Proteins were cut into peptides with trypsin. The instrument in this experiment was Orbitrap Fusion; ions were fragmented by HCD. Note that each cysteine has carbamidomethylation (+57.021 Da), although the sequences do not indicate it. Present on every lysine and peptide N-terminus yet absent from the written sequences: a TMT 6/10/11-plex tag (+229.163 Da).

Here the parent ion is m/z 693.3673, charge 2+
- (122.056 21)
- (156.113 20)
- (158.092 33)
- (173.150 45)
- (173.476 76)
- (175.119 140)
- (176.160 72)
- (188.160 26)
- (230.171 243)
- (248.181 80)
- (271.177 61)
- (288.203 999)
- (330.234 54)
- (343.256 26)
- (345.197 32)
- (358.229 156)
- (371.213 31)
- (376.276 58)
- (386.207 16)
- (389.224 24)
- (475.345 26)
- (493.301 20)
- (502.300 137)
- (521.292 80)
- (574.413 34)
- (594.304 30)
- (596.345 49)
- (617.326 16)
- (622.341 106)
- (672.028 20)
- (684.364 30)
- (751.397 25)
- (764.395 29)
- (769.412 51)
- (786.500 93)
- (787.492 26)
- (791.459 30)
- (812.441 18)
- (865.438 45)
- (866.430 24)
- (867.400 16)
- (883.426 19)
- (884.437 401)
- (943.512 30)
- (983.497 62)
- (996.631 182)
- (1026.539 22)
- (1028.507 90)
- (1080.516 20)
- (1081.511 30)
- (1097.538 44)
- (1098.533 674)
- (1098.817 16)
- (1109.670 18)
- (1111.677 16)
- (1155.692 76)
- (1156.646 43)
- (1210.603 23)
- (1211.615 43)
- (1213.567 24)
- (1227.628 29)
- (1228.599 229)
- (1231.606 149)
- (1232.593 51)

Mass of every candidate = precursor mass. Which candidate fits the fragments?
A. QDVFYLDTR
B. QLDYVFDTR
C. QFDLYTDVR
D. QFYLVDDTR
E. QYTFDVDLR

QYTFDVDLR, candidate E. Number of matched b and y ions: 4 for A, 4 for B, 4 for C, 4 for D and 15 for E.

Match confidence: firm
Ions assigned: 175.119 y1 | 288.203 y2 | 502.300 y4 | 617.326 y5 | 764.395 y6 | 865.438 y7 | 1028.507 y8 | 358.229 b1 | 521.292 b2 | 622.341 b3 | 769.412 b4 | 884.437 b5 | 983.497 b6 | 1098.533 b7 | 1211.615 b8 | 158.092 y1-NH3 | 271.177 y2-NH3 | 386.207 y3-NH3 | 751.397 b4-H2O | 866.430 b5-H2O | 1080.516 b7-H2O | 1081.511 b7-NH3 | 330.234 a1 | 493.301 a2 | 684.364 precursor-H2O++ | 230.171 cleaved tag